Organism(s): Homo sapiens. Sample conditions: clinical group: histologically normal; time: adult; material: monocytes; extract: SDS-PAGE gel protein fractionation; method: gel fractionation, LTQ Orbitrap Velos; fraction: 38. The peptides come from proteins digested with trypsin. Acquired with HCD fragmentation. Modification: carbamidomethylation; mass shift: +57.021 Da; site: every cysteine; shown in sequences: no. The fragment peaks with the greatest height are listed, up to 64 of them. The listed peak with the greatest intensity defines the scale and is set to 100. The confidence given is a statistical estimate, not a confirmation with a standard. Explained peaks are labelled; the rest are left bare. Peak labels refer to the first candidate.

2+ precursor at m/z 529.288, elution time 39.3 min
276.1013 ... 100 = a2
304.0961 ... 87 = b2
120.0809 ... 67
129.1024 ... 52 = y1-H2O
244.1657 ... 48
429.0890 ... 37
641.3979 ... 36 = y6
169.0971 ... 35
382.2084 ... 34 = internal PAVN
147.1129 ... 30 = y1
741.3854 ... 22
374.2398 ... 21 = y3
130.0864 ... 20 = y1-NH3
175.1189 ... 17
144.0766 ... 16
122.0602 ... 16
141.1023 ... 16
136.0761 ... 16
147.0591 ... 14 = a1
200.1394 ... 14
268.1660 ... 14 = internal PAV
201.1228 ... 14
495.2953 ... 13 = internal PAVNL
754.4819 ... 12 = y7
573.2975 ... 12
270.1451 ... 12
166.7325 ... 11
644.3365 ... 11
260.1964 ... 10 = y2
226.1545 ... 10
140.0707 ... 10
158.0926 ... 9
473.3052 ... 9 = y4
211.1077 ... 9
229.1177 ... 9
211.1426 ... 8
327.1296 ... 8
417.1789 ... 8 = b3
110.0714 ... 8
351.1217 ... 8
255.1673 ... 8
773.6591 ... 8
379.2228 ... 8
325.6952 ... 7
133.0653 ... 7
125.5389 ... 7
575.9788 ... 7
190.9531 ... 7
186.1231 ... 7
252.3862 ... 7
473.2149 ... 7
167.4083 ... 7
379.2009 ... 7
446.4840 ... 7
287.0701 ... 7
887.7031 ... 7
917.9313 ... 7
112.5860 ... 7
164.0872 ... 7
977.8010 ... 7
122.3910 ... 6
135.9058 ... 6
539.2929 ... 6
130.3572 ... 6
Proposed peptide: [Carbamyl]-MELPAVNLK
Probability: 99%
Could also be: none
Modifications: carbamylation on the N-terminus; Backbone bonds with an ion: 6 of 8; Protein match: Type-1 angiotensin II receptor-associated protein (AGTRAP, Q6RW13); Location: 1-9; Organism: Homo sapiens; Observed mass: 1056.561 Da